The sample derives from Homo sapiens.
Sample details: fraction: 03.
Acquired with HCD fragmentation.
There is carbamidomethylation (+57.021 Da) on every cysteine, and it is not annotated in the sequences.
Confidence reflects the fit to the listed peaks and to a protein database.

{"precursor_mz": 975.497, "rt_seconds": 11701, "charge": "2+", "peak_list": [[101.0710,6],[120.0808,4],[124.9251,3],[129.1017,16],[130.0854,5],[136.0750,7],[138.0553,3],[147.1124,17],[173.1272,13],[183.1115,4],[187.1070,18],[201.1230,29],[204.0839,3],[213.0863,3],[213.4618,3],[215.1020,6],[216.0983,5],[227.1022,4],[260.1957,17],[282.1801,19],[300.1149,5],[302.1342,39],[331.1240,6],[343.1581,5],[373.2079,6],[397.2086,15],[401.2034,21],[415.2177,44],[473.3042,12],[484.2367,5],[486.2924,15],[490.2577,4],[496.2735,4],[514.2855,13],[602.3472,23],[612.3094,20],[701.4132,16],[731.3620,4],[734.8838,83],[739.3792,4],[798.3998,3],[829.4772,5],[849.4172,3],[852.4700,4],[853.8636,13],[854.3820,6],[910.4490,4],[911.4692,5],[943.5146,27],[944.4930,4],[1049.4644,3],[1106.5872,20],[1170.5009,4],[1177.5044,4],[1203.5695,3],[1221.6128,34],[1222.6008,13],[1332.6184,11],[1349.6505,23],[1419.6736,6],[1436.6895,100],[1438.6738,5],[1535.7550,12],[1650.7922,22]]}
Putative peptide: ISVDVSQDYNQVENVIK 0.99
Mods: none
Chemical formula: C84H136N22O31
Share of listed intensity explained: 74%
Bond coverage: 14 of 16
Organism: Homo sapiens
Residues whose order the peaks leave open: I1-S2, N14-V15
Peak assignments:
ion	m/z
y1 +K	147.1124
y2 +I	260.1957
y4 +NV	473.3042
y5 +E	602.3472
y6 +V	701.4132
y7 +Q	829.4772
y8 +N	943.5146
y9 +Y	1106.5872
y10 +D	1221.6128
y11 +Q	1349.6505
y12 +S	1436.6895
y13 +V	1535.7550
y14 +D	1650.7922
b2 +IS	201.1230
b4 +VD	415.2177
b5 +V	514.2855
y1-H2O	129.1017
y1-NH3	130.0854
y11-NH3	1332.6184
y12-NH3	1419.6736
y16-NH3(2+)	910.4490
b2-H2O	183.1115
b3-H2O	282.1801
b4-H2O	397.2086
b5-H2O	496.2735
a2	173.1272
a5	486.2924
int. SV	187.1070
int. VD	215.1020
int. SQ	216.0983
int. SVD	302.1342
int. SQD	331.1240
int. VEN	343.1581
int. SVDV	401.2034
Imm-Q	101.0710
Imm-Y	136.0750